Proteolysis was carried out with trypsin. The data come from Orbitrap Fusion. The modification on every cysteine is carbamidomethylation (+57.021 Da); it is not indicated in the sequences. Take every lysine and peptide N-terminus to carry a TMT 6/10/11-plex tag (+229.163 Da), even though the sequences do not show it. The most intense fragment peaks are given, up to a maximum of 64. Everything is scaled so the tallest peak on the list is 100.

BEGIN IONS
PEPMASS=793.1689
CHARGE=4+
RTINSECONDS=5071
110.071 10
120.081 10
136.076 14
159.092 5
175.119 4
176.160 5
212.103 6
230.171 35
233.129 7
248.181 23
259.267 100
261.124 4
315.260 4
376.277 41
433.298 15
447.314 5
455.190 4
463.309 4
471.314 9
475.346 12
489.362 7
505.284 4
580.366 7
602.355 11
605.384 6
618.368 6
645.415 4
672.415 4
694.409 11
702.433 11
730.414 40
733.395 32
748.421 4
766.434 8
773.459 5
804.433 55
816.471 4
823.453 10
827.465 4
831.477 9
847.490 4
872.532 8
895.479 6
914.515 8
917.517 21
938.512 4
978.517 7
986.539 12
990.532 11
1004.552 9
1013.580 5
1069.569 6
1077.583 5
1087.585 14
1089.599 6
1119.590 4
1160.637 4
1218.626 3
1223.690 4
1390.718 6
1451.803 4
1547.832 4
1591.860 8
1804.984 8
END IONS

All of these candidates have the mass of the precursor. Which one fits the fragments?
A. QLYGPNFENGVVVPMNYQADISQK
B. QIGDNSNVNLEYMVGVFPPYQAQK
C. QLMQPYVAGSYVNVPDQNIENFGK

Answer: C
The matched b and y ions number 3 for A, 2 for B and 13 for C.

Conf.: 0.99
Peak identities: immonium F (120.081), immonium Y (136.076), tag ion (230.171), y1 (376.277), y2 (433.298), int. PDQN (455.190), b2 (471.314), y3 (580.366), b3 (602.355), y4 (694.409), b4 (730.414), y5 (823.453), b5 (827.465), b6 (990.532), b7 (1089.599), b8 (1160.637), y10 (1390.718)